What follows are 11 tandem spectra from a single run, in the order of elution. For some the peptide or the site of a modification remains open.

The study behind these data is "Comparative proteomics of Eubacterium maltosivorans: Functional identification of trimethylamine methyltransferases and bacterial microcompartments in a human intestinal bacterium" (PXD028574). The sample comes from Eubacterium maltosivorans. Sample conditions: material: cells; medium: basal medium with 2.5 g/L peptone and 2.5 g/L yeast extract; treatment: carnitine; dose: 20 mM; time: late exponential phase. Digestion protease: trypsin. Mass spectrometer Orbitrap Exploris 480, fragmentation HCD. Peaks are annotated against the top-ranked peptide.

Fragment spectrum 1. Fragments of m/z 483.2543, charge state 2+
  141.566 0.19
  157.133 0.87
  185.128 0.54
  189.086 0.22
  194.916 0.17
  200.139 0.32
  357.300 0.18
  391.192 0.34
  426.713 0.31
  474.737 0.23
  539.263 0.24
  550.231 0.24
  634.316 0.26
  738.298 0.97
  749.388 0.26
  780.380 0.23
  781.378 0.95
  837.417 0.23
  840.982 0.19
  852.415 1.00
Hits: unassigned
Measured neutral mass: 964.494 Da

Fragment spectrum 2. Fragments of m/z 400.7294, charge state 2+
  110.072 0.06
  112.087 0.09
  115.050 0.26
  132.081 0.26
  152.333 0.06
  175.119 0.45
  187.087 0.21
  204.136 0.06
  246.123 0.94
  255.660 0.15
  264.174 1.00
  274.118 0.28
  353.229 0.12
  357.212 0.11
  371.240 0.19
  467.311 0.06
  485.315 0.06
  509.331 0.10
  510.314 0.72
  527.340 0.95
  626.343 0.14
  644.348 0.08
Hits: no confident match
Measured neutral mass: 799.444 Da

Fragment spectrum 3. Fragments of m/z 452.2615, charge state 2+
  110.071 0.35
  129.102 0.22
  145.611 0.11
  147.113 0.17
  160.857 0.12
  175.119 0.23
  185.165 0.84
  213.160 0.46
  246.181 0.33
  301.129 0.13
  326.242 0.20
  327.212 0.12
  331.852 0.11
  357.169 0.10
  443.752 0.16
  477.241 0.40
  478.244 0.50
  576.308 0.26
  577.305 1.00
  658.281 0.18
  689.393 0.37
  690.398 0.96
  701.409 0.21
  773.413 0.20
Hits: unassigned
Measured neutral mass: 902.508 Da

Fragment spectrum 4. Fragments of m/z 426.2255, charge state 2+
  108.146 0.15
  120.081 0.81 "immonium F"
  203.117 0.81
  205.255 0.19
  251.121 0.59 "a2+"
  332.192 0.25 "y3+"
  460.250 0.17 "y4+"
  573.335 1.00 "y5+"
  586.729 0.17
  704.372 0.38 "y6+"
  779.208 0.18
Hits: {"FMLQNAK": "90%"}
Measured neutral mass: 850.436 Da

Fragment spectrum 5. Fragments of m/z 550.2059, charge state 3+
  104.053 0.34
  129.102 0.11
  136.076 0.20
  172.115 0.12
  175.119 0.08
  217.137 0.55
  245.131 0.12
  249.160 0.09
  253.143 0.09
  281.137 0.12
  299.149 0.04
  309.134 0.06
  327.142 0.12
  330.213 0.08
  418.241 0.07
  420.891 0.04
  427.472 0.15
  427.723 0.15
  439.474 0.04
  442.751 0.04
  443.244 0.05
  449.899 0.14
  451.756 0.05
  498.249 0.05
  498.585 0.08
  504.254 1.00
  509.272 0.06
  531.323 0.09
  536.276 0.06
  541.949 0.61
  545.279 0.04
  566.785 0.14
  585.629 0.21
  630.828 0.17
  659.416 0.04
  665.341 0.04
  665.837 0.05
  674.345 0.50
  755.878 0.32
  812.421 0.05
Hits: unknown
Measured neutral mass: 1647.596 Da

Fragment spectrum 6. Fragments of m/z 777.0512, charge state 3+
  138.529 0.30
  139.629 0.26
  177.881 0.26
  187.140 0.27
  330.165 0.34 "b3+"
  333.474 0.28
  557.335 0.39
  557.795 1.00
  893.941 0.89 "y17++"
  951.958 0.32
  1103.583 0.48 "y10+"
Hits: {"SELVNPGTDNQAPGTYKEVGPR": "60%"}
Measured neutral mass: 2328.132 Da

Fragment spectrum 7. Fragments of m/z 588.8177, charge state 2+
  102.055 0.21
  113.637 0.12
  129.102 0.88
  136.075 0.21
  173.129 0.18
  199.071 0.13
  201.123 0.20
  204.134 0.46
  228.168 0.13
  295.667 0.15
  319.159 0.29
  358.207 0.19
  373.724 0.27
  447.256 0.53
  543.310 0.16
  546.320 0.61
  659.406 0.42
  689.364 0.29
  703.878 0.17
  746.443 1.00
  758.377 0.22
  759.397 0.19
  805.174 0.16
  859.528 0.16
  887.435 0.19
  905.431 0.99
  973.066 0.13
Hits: not identified
Measured neutral mass: 1175.621 Da

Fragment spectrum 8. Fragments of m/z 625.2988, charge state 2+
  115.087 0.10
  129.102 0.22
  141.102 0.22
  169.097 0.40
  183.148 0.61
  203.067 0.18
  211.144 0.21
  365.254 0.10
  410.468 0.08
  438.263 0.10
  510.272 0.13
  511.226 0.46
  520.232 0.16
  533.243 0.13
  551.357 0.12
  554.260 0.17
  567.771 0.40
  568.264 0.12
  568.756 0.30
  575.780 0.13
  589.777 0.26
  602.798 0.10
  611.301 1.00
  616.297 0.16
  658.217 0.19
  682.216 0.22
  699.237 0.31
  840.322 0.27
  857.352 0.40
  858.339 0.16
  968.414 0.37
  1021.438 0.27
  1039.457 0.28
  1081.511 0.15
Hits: no reliable match
Measured neutral mass: 1248.583 Da

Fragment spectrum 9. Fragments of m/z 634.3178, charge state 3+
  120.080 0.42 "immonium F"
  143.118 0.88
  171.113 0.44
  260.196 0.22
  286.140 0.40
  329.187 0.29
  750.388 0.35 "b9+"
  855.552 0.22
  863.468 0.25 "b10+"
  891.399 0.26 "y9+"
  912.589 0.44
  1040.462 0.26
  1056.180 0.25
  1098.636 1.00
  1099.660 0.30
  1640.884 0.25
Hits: {"GGAGHGSLIIFGAEDVSDAK": "60%"}
Measured neutral mass: 1899.932 Da

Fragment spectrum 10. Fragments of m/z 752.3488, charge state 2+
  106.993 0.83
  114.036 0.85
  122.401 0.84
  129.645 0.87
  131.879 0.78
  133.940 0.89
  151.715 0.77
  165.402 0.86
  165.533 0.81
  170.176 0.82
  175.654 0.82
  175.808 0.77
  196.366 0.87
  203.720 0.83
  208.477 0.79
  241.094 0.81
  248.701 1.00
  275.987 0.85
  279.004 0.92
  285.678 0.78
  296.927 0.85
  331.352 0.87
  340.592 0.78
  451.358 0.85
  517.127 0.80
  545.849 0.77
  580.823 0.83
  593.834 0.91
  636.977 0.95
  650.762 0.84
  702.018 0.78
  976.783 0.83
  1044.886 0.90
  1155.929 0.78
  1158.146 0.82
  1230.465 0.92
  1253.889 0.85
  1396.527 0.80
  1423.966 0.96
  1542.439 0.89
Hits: unassigned
Measured neutral mass: 1502.683 Da

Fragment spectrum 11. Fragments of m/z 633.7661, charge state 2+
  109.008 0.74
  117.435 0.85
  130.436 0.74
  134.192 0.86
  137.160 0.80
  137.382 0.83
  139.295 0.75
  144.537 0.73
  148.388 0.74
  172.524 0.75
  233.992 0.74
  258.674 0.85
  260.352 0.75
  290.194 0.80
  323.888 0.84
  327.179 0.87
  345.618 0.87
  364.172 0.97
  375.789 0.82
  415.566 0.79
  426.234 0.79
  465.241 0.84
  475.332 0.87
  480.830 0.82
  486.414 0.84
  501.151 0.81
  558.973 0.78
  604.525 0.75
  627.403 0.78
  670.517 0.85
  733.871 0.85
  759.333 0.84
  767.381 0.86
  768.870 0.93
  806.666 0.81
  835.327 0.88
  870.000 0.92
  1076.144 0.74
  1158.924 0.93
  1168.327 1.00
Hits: no reliable match
Measured neutral mass: 1265.518 Da